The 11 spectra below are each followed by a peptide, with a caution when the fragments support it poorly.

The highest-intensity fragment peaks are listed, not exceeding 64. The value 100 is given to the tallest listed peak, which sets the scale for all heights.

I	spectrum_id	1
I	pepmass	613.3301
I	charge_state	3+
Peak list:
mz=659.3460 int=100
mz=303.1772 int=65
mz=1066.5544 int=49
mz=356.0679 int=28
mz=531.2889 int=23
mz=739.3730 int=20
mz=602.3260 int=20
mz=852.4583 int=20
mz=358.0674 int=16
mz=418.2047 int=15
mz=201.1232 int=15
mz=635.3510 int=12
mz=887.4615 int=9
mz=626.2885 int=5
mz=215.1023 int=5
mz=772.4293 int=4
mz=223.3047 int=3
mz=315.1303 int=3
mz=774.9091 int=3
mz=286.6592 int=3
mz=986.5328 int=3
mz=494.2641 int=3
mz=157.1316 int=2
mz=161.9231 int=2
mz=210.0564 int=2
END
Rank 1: (+43.01)-STTVGHLLVDLGAIDQR
Probability correct: 0.85
Lower-ranked matches: nothing close
Peak labels:
ion	m/z
y2	303.1772
y3	418.2047
y4	531.2889
y5	602.3260
y6	659.3460
y7	772.4293
y8	887.4615
y9	986.5328
b6	626.2885
b7	739.3730
b8	852.4583
b10	1066.5544
b3-H2O	315.1303
TV internal	201.1232
VD internal	215.1023

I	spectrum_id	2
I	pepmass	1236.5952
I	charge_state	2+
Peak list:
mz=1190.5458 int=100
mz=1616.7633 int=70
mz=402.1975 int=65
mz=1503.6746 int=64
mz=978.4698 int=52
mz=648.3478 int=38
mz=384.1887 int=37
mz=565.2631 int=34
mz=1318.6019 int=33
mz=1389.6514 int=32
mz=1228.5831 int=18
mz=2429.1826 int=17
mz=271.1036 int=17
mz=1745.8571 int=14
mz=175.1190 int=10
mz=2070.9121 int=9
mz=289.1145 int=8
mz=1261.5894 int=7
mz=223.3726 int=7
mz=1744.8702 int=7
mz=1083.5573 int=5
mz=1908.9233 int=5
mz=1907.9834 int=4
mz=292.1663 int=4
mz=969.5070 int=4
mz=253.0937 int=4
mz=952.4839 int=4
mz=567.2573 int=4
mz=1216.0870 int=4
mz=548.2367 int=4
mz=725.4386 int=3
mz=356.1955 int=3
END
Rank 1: (+43.01)-ASSLYYKLNAGAPDGSADSMAALR
Probability correct: 0.90
Lower-ranked matches: nothing close
Peak labels:
ion	m/z
y1	175.1190
y6	648.3478
y10	978.4698
y12	1190.5458
y13	1261.5894
y14	1318.6019
y15	1389.6514
y16	1503.6746
y17	1616.7633
y18	1744.8702
b3	289.1145
b4	402.1975
b5	565.2631
b8	969.5070
b9	1083.5573
b3-H2O	271.1036
b4-H2O	384.1887
b8-NH3	952.4839
YK internal	292.1663
LNAG internal	356.1955

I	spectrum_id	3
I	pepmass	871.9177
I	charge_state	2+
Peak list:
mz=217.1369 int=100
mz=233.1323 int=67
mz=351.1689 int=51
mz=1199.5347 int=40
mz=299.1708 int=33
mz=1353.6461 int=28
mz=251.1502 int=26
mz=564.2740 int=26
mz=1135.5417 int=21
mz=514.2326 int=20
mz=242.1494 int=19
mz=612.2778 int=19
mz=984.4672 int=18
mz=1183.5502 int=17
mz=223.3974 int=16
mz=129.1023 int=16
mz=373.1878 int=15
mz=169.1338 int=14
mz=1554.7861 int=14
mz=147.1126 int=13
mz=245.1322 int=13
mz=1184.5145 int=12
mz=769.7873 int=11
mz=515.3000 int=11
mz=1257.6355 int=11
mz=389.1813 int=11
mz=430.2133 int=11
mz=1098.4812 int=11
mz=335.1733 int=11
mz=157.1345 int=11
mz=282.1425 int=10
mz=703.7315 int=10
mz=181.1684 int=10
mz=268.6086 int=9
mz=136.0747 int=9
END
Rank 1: MLQGLTNDQINYGM(+15.99)K as its M+1 isotope
Probability correct: 0.99
Lower-ranked matches: nothing close
Peak labels:
ion	m/z
y1	147.1126
y3	351.1689
y4	514.2326
y9	1098.4812
y10	1199.5347
b2	245.1322
b3	373.1878
b4	430.2133
y1-H2O	129.1023
y5-CH4SO	564.2740
y10-CH4SO	1135.5417
a2	217.1369
LQG internal	299.1708
imm. Y	136.0747

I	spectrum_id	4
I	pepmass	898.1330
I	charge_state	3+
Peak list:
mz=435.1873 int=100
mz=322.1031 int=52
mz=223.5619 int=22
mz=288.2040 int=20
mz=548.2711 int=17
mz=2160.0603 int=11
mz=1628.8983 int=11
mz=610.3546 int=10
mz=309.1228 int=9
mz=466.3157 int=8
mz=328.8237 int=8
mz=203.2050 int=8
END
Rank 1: (+43.01)-DYLIVIGSLNEPAFVDDKTGVDLR
Probability correct: 0.40
Lower-ranked matches: nothing close
Peak labels:
ion	m/z
y2	288.2040
b2	322.1031
b3	435.1873
b4	548.2711

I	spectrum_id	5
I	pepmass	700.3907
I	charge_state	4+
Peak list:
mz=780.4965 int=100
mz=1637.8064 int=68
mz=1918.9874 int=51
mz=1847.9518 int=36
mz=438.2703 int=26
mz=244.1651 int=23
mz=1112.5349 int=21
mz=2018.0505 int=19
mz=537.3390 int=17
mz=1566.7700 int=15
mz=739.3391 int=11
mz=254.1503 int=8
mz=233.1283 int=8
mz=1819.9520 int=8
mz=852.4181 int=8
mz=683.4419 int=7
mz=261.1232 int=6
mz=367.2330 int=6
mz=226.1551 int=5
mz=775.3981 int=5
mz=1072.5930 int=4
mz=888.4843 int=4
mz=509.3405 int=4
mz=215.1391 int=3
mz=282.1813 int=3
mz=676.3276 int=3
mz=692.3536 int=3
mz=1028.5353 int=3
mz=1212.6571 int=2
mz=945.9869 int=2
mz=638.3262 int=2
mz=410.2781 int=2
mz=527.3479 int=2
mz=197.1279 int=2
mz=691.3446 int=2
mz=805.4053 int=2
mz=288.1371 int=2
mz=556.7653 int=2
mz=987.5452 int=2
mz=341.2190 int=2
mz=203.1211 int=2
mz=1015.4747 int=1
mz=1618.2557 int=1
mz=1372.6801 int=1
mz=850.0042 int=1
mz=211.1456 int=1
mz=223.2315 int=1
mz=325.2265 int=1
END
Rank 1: GITVRDTAVDALC(+57.02)HGAPLAVPGVIAVPK as its M+1 isotope
Probability correct: 0.90
Lower-ranked matches: nothing close
Peak labels:
ion	m/z
y2	244.1651
y5	527.3479
y7	683.4419
y8	780.4965
b10	1028.5353
b12	1212.6571
b13	1372.6801
b15	1566.7700
b16	1637.8064
b18	1847.9518
b19	1918.9874
b20	2018.0505
y2-H2O	226.1551
b3-H2O	254.1503
a18	1819.9520
VP internal	197.1279
PL internal	211.1456
IT internal	215.1391
APL internal	282.1813
GVIA internal	341.2190
PGVI internal	367.2330
PGVIA internal	438.2703
PGVIAV internal	537.3390

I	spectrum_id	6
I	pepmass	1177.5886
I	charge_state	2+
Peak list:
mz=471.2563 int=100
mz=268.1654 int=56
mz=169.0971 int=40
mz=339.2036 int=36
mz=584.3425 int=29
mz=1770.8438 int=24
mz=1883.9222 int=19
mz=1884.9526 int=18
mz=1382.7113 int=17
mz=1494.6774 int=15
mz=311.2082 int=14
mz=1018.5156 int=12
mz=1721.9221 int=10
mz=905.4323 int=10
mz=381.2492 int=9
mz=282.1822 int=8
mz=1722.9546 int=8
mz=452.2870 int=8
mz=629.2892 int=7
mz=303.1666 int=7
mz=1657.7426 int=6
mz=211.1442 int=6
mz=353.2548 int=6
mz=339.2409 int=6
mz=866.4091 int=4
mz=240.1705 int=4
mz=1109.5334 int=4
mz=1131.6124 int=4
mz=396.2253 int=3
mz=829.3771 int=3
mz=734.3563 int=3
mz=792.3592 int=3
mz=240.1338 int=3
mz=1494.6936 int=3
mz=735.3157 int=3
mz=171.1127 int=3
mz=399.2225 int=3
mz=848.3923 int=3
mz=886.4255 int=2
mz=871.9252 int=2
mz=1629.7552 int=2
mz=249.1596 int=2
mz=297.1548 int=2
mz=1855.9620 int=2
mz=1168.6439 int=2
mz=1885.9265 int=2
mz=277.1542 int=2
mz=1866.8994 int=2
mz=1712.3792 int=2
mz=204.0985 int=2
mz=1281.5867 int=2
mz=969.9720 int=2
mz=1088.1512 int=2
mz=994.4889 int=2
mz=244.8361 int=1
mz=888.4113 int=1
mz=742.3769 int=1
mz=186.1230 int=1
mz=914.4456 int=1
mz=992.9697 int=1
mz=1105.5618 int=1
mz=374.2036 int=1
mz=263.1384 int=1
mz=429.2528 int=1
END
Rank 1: FSGGMTTALKDGDNVYILPAVAGG
Probability correct: 0.90
Lower-ranked matches: nothing close
Peak labels:
ion	m/z
y3	204.0985
y4	303.1666
y5	374.2036
y6	471.2563
y7	584.3425
b9	866.4091
b11	1109.5334
b13	1281.5867
b15	1494.6936
b16	1657.7426
b16++	829.3771
b17	1770.8438
b18	1883.9222
b8-H2O	735.3157
b9-H2O	848.3923
b18-NH3	1866.8994
a16	1629.7552
PAV internal	268.1654
LPA internal	282.1822
PAVA internal	339.2036
LPAV internal	381.2492
PAVAG internal	396.2253

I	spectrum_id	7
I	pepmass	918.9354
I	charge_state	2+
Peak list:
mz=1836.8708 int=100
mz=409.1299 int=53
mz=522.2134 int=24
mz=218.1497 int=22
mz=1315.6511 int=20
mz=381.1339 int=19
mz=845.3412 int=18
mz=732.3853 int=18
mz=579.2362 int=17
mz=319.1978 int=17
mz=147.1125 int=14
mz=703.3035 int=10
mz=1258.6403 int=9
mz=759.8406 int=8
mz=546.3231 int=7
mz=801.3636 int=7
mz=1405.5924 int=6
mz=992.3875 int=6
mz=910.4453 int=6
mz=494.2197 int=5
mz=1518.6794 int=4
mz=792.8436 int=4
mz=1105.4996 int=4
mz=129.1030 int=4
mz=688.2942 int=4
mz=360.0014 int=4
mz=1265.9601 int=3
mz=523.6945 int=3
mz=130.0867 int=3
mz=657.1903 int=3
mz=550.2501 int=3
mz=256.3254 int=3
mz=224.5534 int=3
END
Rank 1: C(+39.99)GAHLGHEFIGENLTAK
Probability correct: 0.70
Lower-ranked matches: nothing close
Peak labels:
ion	m/z
y1	147.1125
y2	218.1497
y3	319.1978
y5	546.3231
y7	732.3853
y11	1258.6403
y12	1315.6511
b4	409.1299
b5	522.2134
b6	579.2362
b8	845.3412
b9	992.3875
b10	1105.4996
b13	1405.5924
b13++	703.3035
b14	1518.6794
b14++	759.8406
y1-H2O	129.1030
y1-NH3	130.0867
b15-H2O++	801.3636
a4	381.1339
a5	494.2197
parent	1836.8708

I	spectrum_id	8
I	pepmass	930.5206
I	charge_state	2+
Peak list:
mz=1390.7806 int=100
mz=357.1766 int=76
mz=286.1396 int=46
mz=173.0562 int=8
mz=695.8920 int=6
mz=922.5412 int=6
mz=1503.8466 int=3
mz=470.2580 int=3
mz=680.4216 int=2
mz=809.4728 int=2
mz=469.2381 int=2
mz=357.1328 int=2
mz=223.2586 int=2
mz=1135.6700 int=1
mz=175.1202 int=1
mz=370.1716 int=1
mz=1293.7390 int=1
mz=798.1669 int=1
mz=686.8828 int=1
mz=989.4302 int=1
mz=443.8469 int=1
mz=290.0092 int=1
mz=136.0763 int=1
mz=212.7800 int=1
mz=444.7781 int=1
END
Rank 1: (+43.01)-EIAIPSANVIEAHIIAR
Probability correct: 0.90
Lower-ranked matches: nothing close
Peak labels:
ion	m/z
y1	175.1202
y6	680.4216
y7	809.4728
y8	922.5412
y10	1135.6700
y12	1293.7390
y13	1390.7806
y13++	695.8920
y14	1503.8466
b1	173.0562
b2	286.1396
b3	357.1766
b4	470.2580
y13-H2O++	686.8828
PSAN internal	370.1716
PSANV internal	469.2381

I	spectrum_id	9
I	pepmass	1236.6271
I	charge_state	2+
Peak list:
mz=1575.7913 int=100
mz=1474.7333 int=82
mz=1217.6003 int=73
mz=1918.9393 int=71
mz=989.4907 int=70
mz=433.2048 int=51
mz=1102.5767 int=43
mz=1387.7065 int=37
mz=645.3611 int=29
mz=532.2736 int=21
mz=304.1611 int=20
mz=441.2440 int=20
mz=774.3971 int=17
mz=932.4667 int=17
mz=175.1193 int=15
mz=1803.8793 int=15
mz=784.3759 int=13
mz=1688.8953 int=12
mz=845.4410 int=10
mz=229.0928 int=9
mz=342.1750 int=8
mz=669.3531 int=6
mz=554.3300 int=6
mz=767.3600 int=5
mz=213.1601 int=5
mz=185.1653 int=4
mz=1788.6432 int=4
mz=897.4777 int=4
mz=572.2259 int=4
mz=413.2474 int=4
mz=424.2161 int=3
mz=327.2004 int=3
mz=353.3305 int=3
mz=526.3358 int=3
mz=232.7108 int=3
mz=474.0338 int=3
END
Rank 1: IVNNLDDLTSK(+42.01)DLGSAELVEER
Probability correct: 0.90
Lower-ranked matches: nothing close
Peak labels:
ion	m/z
y1	175.1193
y2	304.1611
y3	433.2048
y4	532.2736
y5	645.3611
y6	774.3971
y7	845.4410
y8	932.4667
y9	989.4907
y10	1102.5767
y11	1217.6003
y12	1387.7065
y13	1474.7333
y14	1575.7913
y15	1688.8953
y16	1803.8793
y17	1918.9393
b2	213.1601
b3	327.2004
b4	441.2440
b5	554.3300
b6	669.3531
b7	784.3759
b8	897.4777
b4-NH3	424.2161
b7-NH3	767.3600
a2	185.1653
a5	526.3358
NN internal	229.0928
NNL internal	342.1750

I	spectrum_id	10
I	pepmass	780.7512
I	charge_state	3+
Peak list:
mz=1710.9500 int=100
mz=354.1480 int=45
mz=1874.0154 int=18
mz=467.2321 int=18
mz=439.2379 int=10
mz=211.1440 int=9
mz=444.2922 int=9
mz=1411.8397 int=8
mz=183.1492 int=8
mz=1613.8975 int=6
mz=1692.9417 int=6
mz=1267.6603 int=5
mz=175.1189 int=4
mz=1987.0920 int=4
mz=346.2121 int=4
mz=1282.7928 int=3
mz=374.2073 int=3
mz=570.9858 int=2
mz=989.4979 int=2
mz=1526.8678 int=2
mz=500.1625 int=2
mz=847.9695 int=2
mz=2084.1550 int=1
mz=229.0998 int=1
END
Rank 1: C(+39.99)LPLYPSDEGKGIIRVDGLVR
Probability correct: 0.70
Lower-ranked matches: nothing close
Peak labels:
ion	m/z
y1	175.1189
y4	444.2922
y12	1282.7928
y13	1411.8397
y14	1526.8678
y15	1613.8975
y16	1710.9500
y17	1874.0154
y18	1987.0920
y19	2084.1550
b3	354.1480
b4	467.2321
y16-H2O	1692.9417
a2	229.0998
a4	439.2379
LP-CO internal	183.1492
LP internal	211.1440
PLY internal	374.2073

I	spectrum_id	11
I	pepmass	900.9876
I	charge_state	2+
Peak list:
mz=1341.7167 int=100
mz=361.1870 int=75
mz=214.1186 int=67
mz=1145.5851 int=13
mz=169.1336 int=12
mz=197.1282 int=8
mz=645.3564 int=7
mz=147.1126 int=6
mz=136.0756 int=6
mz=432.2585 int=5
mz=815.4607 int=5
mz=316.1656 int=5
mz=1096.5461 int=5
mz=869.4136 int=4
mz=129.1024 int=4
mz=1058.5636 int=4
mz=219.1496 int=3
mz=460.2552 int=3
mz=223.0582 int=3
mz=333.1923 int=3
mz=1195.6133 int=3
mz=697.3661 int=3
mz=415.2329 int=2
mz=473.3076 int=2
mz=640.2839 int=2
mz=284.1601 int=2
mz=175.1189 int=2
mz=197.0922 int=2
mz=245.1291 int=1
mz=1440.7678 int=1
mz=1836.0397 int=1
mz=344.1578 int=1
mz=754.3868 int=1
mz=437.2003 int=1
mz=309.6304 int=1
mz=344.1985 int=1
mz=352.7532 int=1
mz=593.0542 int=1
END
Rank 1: VNFVPVSGWK(+42.01)GDNLVK
Probability correct: 0.90
Lower-ranked matches: nothing close
Peak labels:
ion	m/z
y1	147.1126
y4	473.3076
y6	645.3564
y7	815.4607
y9	1058.5636
y10	1145.5851
y12	1341.7167
b2	214.1186
b3	361.1870
b4	460.2552
y1-H2O	129.1024
b2-NH3	197.0922
b3-NH3	344.1578
a3	333.1923
a4	432.2585
VP-CO internal	169.1336
VP internal	197.1282
PVS internal	284.1601
FVP internal	344.1985
PVSGWK(+42.01) internal	697.3661

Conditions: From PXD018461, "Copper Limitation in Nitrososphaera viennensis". The sample material stems from Nitrososphaera viennensis EN76. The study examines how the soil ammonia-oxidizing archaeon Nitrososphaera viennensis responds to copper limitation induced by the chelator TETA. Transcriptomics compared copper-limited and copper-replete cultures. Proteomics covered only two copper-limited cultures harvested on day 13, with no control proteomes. The protease here was trypsin. The instrument in this experiment was Q Exactive Plus. Where isotope peaks gave a fragment's charge, it was converted to its singly charged m/z.